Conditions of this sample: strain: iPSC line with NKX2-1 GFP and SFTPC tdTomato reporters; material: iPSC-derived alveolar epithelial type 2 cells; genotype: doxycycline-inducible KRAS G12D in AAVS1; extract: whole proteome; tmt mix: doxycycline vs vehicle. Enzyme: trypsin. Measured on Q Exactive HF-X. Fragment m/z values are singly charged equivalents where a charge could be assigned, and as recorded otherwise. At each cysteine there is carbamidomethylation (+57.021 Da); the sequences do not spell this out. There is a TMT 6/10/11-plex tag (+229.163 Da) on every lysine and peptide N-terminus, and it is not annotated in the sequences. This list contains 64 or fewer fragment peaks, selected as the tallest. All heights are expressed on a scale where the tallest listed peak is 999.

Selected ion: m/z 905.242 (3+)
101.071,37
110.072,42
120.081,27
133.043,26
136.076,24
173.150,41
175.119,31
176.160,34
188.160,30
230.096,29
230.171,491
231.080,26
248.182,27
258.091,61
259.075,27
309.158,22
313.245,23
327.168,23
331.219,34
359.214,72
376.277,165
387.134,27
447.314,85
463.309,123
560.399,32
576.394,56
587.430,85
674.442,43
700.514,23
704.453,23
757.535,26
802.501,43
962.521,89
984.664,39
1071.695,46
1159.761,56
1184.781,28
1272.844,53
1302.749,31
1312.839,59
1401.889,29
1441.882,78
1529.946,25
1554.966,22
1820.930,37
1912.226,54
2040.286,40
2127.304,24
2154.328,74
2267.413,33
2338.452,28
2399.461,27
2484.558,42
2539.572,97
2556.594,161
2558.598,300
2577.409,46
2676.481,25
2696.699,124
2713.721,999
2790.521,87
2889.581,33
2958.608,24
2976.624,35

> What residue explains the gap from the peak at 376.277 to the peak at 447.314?
The two peaks differ by 71.037; this matches alanine (A), residue mass 71.037.

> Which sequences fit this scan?
KLGINSLQELKQNIAK
Reliability: 99%
Other candidates: none close

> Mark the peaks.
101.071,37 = Imm-Q
110.072,42 = n/a
120.081,27 = n/a
133.043,26 = n/a
136.076,24 = n/a
173.150,41 = n/a
175.119,31 = n/a
176.160,34 = n/a
188.160,30 = n/a
230.096,29 = n/a
230.171,491 = whole tag
231.080,26 = n/a
248.182,27 = n/a
258.091,61 = n/a
259.075,27 = n/a
309.158,22 = n/a
313.245,23 = n/a
327.168,23 = n/a
331.219,34 = n/a
359.214,72 = n/a
376.277,165 = y1
387.134,27 = n/a
447.314,85 = y2
463.309,123 = n/a
560.399,32 = y3
576.394,56 = n/a
587.430,85 = b1
674.442,43 = y4
700.514,23 = b2
704.453,23 = n/a
757.535,26 = b3
802.501,43 = y5
962.521,89 = n/a
984.664,39 = b5
1071.695,46 = b6
1159.761,56 = y6
1184.781,28 = b7
1272.844,53 = y7
1302.749,31 = n/a
1312.839,59 = b8
1401.889,29 = y8
1441.882,78 = b9
1529.946,25 = y9
1554.966,22 = b10
1820.930,37 = n/a
1912.226,54 = b11
2040.286,40 = b12
2127.304,24 = y15
2154.328,74 = b13
2267.413,33 = b14
2338.452,28 = b15
2399.461,27 = n/a
2484.558,42 = n/a
2539.572,97 = n/a
2556.594,161 = n/a
2558.598,300 = n/a
2577.409,46 = n/a
2676.481,25 = n/a
2696.699,124 = n/a
2713.721,999 = precursor
2790.521,87 = n/a
2889.581,33 = n/a
2958.608,24 = n/a
2976.624,35 = n/a

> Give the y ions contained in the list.
y1, y2, y3, y4, y5, y6, y7, y8, y9 and y15.

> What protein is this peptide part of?
Tumor protein D52 (TPD52, P55327), residues 110 to 125.

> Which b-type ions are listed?
b1, b2, b3, b5, b6, b7, b8, b9, b10, b11, b12, b13, b14 and b15.